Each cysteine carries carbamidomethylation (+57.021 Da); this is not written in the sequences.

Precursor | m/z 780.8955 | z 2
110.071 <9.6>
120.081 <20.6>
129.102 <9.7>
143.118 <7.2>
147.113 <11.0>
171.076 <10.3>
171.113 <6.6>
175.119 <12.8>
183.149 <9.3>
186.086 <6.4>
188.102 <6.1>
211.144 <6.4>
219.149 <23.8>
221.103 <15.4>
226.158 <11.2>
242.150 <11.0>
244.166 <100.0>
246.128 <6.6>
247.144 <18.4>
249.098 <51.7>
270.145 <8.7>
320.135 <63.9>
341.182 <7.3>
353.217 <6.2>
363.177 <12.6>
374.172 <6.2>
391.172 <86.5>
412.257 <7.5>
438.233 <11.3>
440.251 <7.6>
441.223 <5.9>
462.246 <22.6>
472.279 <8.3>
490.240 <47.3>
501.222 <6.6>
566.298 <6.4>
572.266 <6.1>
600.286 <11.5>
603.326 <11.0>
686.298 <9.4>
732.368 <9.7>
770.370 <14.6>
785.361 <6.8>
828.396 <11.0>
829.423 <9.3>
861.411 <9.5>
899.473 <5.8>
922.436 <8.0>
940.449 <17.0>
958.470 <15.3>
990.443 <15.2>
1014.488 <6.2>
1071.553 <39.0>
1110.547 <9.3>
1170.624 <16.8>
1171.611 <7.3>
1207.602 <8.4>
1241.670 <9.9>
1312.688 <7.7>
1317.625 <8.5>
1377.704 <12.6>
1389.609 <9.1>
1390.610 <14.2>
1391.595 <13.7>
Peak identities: imm. H (110.071), y1-H2O+ (129.102), internal AV-CO (143.118), y1+ (147.113), internal AV (171.113), a2+ (221.103), internal AAV (242.150), y2+ (244.166), b2+ (249.098), b3+ (320.135), y3-H2O+ (341.182), a4+ (363.177), b4+ (391.172), a5+ (462.246), y4+ (472.279), b5+ (490.240), internal LEEE (501.222), b6+ (603.326), b7+ (732.368), y7+ (829.423), b8+ (861.411), y8-H2O+ (940.449), y8+ (958.470), b9+ (990.443), y9+ (1071.553), y10+ (1170.624), y11+ (1241.670), y12+ (1312.688), b12+ (1317.625)
Sequence: [Gln->pyro-Glu]-QHAAVLEEEVLDPK [almost certain]
Modifications: cyclisation to pyroglutamate on the N-terminus; Formula: C69H109N17O24; Calculated mass: 1559.7831 Da; Error: -4.3 ppm; Protein's organism: Bos taurus; Precursor neutral mass: 1559.776 Da; Order taken from the database: Q1-H2, L11-D12

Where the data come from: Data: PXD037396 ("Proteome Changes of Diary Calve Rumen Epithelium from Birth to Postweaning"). The sample analysed here came from Bos taurus. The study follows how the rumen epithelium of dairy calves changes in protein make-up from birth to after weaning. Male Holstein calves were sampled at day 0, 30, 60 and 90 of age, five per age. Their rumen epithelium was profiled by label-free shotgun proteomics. Enzyme used for proteolysis: trypsin. Fragmentation by HCD; spectra measured on Q Exactive HF.